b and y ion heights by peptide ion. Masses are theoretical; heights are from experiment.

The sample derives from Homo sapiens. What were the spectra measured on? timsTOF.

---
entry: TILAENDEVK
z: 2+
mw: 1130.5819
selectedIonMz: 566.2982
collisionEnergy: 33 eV
mass: [328.2231, 375.2238, 399.2602, 490.2508, 604.2937, 733.3363, 804.3734, 917.4575]
relInt: [92, 67, 100, 68, 50, 66, 40, 100]
ann: ["b3", "y3", "b4", "y4", "y5", "y6", "y7", "y8"]

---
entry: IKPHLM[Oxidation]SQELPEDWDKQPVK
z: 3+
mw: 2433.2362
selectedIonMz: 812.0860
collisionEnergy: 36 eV
mass: [508.2640, 597.3210, 599.3875, 621.3117, 742.3750, 900.4938, 951.5081, 982.4827, 1046.5121, 1097.0359, 1241.6161]
relInt: [83, 64, 87, 78, 100, 30, 49, 51, 97, 57, 8]
ann: ["y8^2+", "b10^2+", "y5", "y10^2+", "y12^2+", "y7", "b8", "b16^2+", "b17^2+", "y18^2+", "y10"]

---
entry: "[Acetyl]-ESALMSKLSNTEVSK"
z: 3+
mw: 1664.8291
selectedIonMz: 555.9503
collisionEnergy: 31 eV
mass: [333.2133, 382.6929, 395.1942, 443.2137, 495.2522, 503.2824, 574.2542, 677.3464, 704.3792, 760.3691, 764.3785, 789.3811, 877.4625, 902.4652, 989.4972]
relInt: [18, 11, 3, 22, 7, 20, 17, 34, 11, 14, 100, 39, 26, 3, 12]
ann: ["y3", "y7^2+", "b7^2+", "b4", "b9^2+", "y9^2+", "b5", "y6", "y13^2+", "b14^2+", "y7", "b7", "y8", "b8", "b9"]